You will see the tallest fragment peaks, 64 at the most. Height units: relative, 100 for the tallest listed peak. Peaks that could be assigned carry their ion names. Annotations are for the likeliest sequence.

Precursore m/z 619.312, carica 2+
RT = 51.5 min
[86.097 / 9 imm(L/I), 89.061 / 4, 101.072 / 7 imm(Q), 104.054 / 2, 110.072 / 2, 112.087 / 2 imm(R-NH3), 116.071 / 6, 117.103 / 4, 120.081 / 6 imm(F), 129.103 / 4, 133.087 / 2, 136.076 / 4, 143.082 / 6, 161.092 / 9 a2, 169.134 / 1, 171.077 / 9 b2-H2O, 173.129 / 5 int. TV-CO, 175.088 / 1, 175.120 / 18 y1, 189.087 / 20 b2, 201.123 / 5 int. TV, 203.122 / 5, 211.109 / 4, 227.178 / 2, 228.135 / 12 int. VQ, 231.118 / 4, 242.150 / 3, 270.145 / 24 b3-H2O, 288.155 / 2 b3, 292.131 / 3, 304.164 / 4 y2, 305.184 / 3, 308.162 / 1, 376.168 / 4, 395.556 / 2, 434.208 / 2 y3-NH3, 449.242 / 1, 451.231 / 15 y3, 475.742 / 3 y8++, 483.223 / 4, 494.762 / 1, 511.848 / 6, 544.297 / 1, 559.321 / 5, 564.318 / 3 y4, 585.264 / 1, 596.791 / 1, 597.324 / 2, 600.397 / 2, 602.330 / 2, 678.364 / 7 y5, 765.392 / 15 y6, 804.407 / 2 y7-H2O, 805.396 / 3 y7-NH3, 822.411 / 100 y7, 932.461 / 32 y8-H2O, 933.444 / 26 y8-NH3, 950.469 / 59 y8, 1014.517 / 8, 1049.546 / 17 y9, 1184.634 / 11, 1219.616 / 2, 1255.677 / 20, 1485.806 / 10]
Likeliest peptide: STVQGSNIFER
Posterior probability: 0.99
Mods: none | Monoisotopic mass: 1236.6099 Da | Explained intensity: 74% | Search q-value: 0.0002 | Protein: Syndecan-4 (SDC4, P31431) | Protein's organism: Homo sapiens | Order taken from the database: S1-T2

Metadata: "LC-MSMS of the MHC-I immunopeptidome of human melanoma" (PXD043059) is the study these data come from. Sample from Homo sapiens. The sample: extract: MHC class I immunoprecipitated peptides. Enzyme field: none; sample not digested. Recorded on orbitrap.